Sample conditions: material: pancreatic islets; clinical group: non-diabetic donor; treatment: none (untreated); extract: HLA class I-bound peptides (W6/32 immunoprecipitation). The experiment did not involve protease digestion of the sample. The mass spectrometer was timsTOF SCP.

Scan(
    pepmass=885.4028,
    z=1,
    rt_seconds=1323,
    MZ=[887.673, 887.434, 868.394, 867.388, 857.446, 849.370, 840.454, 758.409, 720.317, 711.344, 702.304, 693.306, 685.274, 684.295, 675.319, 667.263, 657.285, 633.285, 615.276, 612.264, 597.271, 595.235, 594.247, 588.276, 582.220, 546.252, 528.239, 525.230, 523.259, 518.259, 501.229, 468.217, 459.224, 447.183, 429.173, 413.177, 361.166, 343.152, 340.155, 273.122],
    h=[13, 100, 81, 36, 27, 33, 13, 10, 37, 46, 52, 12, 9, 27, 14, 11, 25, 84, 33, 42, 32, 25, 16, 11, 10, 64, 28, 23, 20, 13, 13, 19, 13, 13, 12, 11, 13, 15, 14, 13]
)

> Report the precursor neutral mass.
Using (m/z − 1.00728) × 1, the mass is 884.396 Da.

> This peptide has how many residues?
Peptide length = 9 residues.

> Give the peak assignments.
340.155 = y3 +SSF | 468.217 = y4 +Q | 525.230 = y5 +G | 612.264 = y6 +S | 711.344 = y7 +V | 361.166 = b4 | 546.252 = b6 +GQ | 633.285 = b7 +S | 720.317 = b8 +S | 594.247 = y6-H2O | 595.235 = y6-NH3 | 528.239 = b6-H2O | 615.276 = b7-H2O | 702.304 = b8-H2O | 518.259 = a6 | 867.388 = precursor-H2O | 273.122 = int SGQ

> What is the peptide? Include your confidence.
SSVSGQSSF, probability 0.99